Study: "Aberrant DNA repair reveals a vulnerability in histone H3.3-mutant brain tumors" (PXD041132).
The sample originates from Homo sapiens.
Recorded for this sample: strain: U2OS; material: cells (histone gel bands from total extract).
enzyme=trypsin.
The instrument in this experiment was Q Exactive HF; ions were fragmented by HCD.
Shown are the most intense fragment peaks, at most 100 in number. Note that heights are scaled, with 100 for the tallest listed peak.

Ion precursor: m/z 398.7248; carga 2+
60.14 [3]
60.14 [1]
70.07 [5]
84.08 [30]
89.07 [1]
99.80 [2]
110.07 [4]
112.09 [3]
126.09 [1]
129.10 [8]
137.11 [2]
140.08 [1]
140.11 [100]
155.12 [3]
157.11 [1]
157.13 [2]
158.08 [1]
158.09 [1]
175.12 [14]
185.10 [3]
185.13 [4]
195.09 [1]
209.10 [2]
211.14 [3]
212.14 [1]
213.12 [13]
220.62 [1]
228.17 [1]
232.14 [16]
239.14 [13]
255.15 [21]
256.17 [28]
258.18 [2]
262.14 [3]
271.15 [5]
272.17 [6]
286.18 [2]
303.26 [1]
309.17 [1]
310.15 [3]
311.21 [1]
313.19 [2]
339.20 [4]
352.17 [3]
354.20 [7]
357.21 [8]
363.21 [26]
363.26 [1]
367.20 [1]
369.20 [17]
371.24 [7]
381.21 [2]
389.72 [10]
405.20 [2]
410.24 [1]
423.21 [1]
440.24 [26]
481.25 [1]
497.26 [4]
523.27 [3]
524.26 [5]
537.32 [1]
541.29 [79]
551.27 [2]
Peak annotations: y5 at 541.29, b2 at 256.17, y4 at 440.24, y6^2 at 363.21, y3 at 369.20, y2 at 232.14, y1 at 175.12, b2-17 at 239.14, p-18^2 at 389.72, b3 at 357.21, y6-18^2 at 354.20, y5^2 at 271.15, y5-17 at 524.26, b3-18 at 339.20, H immonium at 110.07, R-17 immonium at 112.09, y5-18^2 at 262.14, y5-18 at 523.27, int(TAH) at 310.15, y3-17 at 352.17, int(K[Propionyl]T) at 286.18, int(AH) at 209.10, int(K[Propionyl]T-28) at 258.18, b4-18 at 410.24, y1-18 at 157.11, y1-17 at 158.09, y4-17 at 423.21, int(HG) at 195.09, a2 at 228.17, y4^2 at 220.62
Peptide call: AK[Propionyl]TAHGR, probability 90%
Chemical formula: C33H57N13O10
Calculated mass: 795.4351 Da
Cleavages seen: 6 of 6
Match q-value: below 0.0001
Species: Homo sapiens
Observed mass: 795.435 Da
Order not shown by the fragments: none